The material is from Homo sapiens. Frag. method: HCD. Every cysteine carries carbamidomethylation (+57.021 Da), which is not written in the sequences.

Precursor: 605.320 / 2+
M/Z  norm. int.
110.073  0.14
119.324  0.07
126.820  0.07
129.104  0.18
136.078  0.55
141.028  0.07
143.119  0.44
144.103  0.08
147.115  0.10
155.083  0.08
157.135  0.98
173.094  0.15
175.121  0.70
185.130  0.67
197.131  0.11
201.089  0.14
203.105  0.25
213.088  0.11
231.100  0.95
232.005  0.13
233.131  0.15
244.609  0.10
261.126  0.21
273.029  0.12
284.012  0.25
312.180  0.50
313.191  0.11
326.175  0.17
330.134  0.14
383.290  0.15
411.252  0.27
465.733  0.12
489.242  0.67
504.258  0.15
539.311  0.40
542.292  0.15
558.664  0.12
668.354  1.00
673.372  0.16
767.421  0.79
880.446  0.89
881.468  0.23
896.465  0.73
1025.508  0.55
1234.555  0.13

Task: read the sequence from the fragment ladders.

The precursor, m/z 605.320 with charge state 2+, has neutral mass 1208.625 Da.

y series (read from the C-terminus; start 19.018, water plus a proton):
y1 175.121: +156.103 = R
y2 312.180: +137.059 = H
y3 411.252: +99.072 = V
y4 539.311: +128.059 = Q
y5 668.354: +129.043 = E
y6 767.421: +99.067 = V
y7 896.465: +129.044 = E
y8 1025.508: +129.043 = E
From the last y ion to the intact peptide (MH+): 184.12 = a gap consistent with A + L/I

b ions read from the N-terminal end; the starting point is a proton (1.007):
b2 185.130: +184.123 = a gap consistent with A + L/I
b? 542.292: +357.162 = a stretch of undetermined residues

Putting the steps together: [184.123 Da]EEVEQVHR. This is not a full sequence.

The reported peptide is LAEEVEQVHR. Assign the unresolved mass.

- LA: calculated 184.121, observed 184.123
The peptide's calculated mass is 1208.615 Da.

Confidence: secure
Annotated peaks:
- y5, 668.354
- a2, 157.135
- b8-H2O, 880.446
- y6, 767.421
- y7, 896.465
- y1, 175.121
- b2, 185.130
- y8, 1025.508
- y2, 312.180
- y4, 539.311
- y3, 411.252
- b5, 542.292
- int. AE-CO, 173.094
- y8-H2O++, 504.258
- int. AE, 201.089
- imm H, 110.073
- int. AEE, 330.134